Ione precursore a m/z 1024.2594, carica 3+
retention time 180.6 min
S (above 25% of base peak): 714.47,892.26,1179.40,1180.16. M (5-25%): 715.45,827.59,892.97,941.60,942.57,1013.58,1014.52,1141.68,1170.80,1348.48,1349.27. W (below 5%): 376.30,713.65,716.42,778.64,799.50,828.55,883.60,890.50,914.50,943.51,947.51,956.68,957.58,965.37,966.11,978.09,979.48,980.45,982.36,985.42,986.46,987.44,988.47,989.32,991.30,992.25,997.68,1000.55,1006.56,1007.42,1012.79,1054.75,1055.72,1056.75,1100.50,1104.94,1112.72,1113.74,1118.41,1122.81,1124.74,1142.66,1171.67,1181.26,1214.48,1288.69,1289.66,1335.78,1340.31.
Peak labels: 376.30 -> y1, 714.47 -> y4, 715.45 -> y4 iso1, 799.50 -> b5, 827.59 -> y5, 828.55 -> y5 iso1, 892.26 -> b14^2, 914.50 -> b6, 941.60 -> y6, 942.57 -> y6 iso1, 1013.58 -> b7, 1014.52 -> b7 iso1, 1054.75 -> y7, 1055.72 -> y7 iso1, 1141.68 -> y8, 1142.66 -> y8 iso1, 1179.40 -> b19^2, 1288.69 -> y9, 1289.66 -> y9 iso1
Best match: (+229.16)-TLEILDVSNNNLNLFSLNLPQLK(+229.16) - 0.99
Modifications: a TMT 6/10/11-plex tag on the N-terminus and a TMT 6/10/11-plex tag on K23
Molecular formula: C133[13C]8H234N32[15N]2O41
Calculated mass: 3069.7480 Da
Mass error: +2.7 ppm
Intensity explained: 59%
Protein match: Toll-like receptor 2 (TLR2, O60603)
Protein positions: 458-480
Protein's organism: Homo sapiens
Stretches of unproven order: T1-L5, S8-L14, P20-L22

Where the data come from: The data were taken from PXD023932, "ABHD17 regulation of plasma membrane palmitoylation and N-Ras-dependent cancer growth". The sample material stems from Homo sapiens. Sample details: strain: OCI-AML3; material: cells. Digestion protease: trypsin. Fragmented by CID. Fragment m/z values are accurate only to about 0.5.